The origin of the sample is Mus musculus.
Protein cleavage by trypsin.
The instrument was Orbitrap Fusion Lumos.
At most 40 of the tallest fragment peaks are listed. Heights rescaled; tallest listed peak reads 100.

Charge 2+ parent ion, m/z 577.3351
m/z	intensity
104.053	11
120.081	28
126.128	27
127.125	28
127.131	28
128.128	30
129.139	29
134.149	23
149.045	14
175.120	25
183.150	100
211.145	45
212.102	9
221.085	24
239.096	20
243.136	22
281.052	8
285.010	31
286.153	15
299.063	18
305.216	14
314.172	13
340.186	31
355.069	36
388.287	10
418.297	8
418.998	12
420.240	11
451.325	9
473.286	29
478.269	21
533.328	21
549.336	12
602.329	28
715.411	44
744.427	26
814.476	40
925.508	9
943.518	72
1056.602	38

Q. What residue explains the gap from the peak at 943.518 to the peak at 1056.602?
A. The observed gap, 113.084, agrees with the residue mass of leucine or isoleucine (L/I), 113.084.

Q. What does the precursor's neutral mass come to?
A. With 1.00728 as the proton mass, (m/z − 1.00728) × 2 = 1152.656 Da.

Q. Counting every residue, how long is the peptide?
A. Residue count: 10.

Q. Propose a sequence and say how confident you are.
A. PLEVLEAVQR (near certain)

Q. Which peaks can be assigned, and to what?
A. y1 = 175.120, a2 = 183.150, b2 = 211.145, internal-LE = 243.136, y2-NH3 = 286.153, internal-LEA = 314.172, b3 = 340.186, y4 = 473.286, y5 = 602.329, y6 = 715.411, y7 = 814.476, y8-H2O = 925.508, y8 = 943.518, y9 = 1056.602